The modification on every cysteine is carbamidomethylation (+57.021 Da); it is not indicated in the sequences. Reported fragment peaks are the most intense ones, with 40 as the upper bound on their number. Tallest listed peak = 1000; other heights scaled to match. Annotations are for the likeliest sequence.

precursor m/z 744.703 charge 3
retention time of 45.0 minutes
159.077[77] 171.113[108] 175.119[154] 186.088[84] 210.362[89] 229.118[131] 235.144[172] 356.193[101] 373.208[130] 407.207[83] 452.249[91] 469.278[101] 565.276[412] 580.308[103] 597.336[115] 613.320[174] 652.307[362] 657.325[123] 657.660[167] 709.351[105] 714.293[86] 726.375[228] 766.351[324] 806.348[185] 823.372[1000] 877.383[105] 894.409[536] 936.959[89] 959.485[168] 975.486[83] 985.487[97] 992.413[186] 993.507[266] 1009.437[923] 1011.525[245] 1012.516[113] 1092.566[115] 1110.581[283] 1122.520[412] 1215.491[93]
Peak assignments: 175.119 [y1] | 407.207 [y3] | 565.276 [y5] | 652.307 [y6] | 766.351 [y7] | 823.372 [y8] | 894.409 [y9] | 1009.437 [y10] | 1122.520 [y11] | 171.113 [b2] | 356.193 [b4] | 469.278 [b5] | 597.336 [b6] | 726.375 [b7] | 1110.581 [b11] | 806.348 [y8-NH3] | 877.383 [y9-NH3] | 992.413 [y10-NH3] | 452.249 [b5-NH3] | 580.308 [b6-NH3] | 709.351 [b7-NH3] | 993.507 [b10-H2O] | 1092.566 [b11-H2O] | 159.077 [GT internal] | 186.088 [GQ internal] | 229.118 [LD internal] | 613.320 [PSTVLD internal]
Likeliest peptide: GLGQLQEPSTVLDAGNSGTTMR - almost certain, 99%
Modifications: none; Chemical formula: C91H154N28O35S; Matched intensity: 80%; Measured neutral mass: 2231.087 Da; Residues whose order the peaks leave open: G1-L2, G3-Q4, P8-V11, G18-T19, T20-M21

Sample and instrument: Species sampled: Synechocystis sp. PCC 6803 substr. GT-I. Sample details: strain: PCC 6803 substrain GT-I; material: cells; medium: BG-11; setting: turbidostat photobioreactor, artificial day-night light regime, 7% CO2. Protease used: trypsin. For these measurements the instrument was Q Exactive HF and fragmentation was done by HCD.